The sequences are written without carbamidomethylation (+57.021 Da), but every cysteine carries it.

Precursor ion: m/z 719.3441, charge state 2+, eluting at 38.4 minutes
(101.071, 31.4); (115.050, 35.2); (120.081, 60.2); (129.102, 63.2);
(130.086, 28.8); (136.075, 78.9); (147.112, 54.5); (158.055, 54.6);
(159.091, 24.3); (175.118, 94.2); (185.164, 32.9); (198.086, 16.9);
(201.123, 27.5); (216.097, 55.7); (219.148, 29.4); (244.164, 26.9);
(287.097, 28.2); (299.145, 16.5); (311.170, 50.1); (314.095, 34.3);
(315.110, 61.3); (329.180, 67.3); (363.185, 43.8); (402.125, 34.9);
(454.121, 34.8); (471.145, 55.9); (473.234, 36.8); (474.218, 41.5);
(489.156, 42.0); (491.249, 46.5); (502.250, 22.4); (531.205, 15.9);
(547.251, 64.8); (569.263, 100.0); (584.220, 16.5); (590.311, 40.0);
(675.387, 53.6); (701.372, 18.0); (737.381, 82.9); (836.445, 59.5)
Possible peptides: {"(carb)-NEDSLVFVQTDK": "90%"}
Error: -3.3 ppm; Explained intensity: 53%; Bonds covered: 10 of 11; Source protein: Alpha-2-macroglobulin (A2M, P01023); Position in protein: 124-135; Protein's organism: Homo sapiens; Order not shown by the fragments: T10-D11
Ions assigned: [(737.381, "y6"), (329.180, "VQT internal"), (129.102, "y1-H2O"), (120.081, "imm. F"), (836.445, "y7"), (471.145, "b4-H2O"), (158.055, "b1"), (147.112, "y1"), (311.170, "VQT-H2O internal"), (491.249, "y4"), (363.185, "y3"), (489.156, "b4"), (474.218, "y4-NH3"), (590.311, "y5"), (473.234, "y4-H2O"), (402.125, "b3"), (101.071, "imm. Q"), (130.086, "y1-NH3"), (287.097, "b2"), (201.123, "SL internal")]

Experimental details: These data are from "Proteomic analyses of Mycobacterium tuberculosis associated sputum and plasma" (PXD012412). The study's record names Mycobacterium tuberculosis and Homo sapiens. Experimental condition: material: blood plasma; extract: FASP tryptic digest. Peptides were produced with trypsin as the protease. MS instrument: Q Exactive | fragmentation: HCD.